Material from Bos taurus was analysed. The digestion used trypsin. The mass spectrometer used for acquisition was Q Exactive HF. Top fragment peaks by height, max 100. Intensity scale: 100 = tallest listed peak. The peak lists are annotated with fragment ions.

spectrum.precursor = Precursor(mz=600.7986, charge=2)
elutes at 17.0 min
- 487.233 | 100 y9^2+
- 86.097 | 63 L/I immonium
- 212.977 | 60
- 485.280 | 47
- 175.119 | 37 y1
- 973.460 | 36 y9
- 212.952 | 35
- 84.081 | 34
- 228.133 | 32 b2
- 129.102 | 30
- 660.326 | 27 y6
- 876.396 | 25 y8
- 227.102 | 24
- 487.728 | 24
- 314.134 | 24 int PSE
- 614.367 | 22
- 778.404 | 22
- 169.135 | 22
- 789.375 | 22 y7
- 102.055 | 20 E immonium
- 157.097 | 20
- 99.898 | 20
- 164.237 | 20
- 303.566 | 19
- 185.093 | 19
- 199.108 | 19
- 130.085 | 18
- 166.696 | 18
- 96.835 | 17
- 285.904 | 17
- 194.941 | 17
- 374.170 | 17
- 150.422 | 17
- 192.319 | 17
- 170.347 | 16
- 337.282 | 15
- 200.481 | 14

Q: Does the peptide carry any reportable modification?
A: The answer is no.

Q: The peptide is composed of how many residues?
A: Number of residues: 11.

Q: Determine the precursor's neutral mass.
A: The value is 1199.583 Da, the product of (m/z − 1.00728) and 2.

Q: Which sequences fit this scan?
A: INPSEGETTPR (secure, 99%)

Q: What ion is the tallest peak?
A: The peak at m/z 487.233 belongs to y9^2+, i.e. the last 9 residues (PSEGETTPR), charge 2+.

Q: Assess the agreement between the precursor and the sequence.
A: m/z calculated: 600.7964. Resulting error: +3.7 ppm.

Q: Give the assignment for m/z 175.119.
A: Ion: y1. m/z: 175.119. Corresponds to the last residue (R), charge 1+.

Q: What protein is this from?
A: DENN domain-containing protein 3 (DENND3, A0A3Q1MWL7), residues 1014 to 1024.